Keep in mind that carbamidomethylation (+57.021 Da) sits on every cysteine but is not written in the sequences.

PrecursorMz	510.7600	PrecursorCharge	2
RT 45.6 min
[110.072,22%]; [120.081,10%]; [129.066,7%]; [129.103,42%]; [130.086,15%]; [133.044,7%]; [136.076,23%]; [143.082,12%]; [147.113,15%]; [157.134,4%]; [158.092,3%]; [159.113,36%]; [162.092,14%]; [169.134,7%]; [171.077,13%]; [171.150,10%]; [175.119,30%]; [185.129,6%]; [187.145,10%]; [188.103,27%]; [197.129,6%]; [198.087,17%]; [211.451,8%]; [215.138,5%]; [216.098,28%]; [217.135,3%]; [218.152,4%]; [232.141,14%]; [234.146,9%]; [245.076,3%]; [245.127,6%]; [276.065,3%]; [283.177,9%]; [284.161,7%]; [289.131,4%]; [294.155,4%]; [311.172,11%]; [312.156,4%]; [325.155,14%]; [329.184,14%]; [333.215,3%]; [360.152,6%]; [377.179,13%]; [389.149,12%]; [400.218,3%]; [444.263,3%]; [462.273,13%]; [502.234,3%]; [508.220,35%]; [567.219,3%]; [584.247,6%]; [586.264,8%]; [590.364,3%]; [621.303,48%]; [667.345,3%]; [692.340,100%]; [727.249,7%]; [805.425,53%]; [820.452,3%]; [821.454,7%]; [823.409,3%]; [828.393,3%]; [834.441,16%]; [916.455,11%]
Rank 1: NTLALMSDR
How sure: firm, 99%
PTMs: none
Bond coverage: 6 of 8
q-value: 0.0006
Organism: Clostridioides difficile
Observed mass: 1019.505 Da
Residues the ladder does not order: N1-T2, S7-D8
Interpreted peaks:
[110.072,22%] <unknown>; [120.081,10%] <unknown>; [129.066,7%] <unknown>; [129.103,42%] <unknown>; [130.086,15%] <unknown>; [133.044,7%] <unknown>; [136.076,23%] <unknown>; [143.082,12%] <unknown>; [147.113,15%] <unknown>; [157.134,4%] <internal LA-CO>; [158.092,3%] <y1-NH3>; [159.113,36%] <unknown>; [162.092,14%] <unknown>; [169.134,7%] <unknown>; [171.077,13%] <unknown>; [171.150,10%] <unknown>; [175.119,30%] <y1>; [185.129,6%] <internal LA>; [187.145,10%] <internal TL-CO>; [188.103,27%] <a2>; [197.129,6%] <internal TL-H2O>; [198.087,17%] <b2-H2O>; [211.451,8%] <unknown>; [215.138,5%] <internal TL>; [216.098,28%] <b2>; [217.135,3%] <unknown>; [218.152,4%] <unknown>; [232.141,14%] <unknown>; [234.146,9%] <unknown>; [245.076,3%] <unknown>; [245.127,6%] <unknown>; [276.065,3%] <unknown>; [283.177,9%] <unknown>; [284.161,7%] <unknown>; [289.131,4%] <unknown>; [294.155,4%] <unknown>; [311.172,11%] <b3-H2O>; [312.156,4%] <b3-NH3>; [325.155,14%] <unknown>; [329.184,14%] <b3>; [333.215,3%] <unknown>; [360.152,6%] <y3-NH3>; [377.179,13%] <y3>; [389.149,12%] <unknown>; [400.218,3%] <b4>; [444.263,3%] <unknown>; [462.273,13%] <unknown>; [502.234,3%] <unknown>; [508.220,35%] <y4>; [567.219,3%] <unknown>; [584.247,6%] <unknown>; [586.264,8%] <unknown>; [590.364,3%] <unknown>; [621.303,48%] <y5>; [667.345,3%] <unknown>; [692.340,100%] <y6>; [727.249,7%] <unknown>; [805.425,53%] <y7>; [820.452,3%] <unknown>; [821.454,7%] <unknown>; [823.409,3%] <unknown>; [828.393,3%] <b8-H2O>; [834.441,16%] <unknown>; [916.455,11%] <unknown>

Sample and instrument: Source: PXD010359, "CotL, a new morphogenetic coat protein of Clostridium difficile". The biological source of the sample is Clostridioides difficile 630. The study characterises CotL, a spore coat protein of Clostridioides difficile needed for assembly of the spore coat and exosporium. Shotgun proteomics of purified spores was used to identify spore proteins. Only one run, from strain 630 spores, is deposited here. Digested with trypsin. Which instrument and fragmentation? Q Exactive HF and HCD.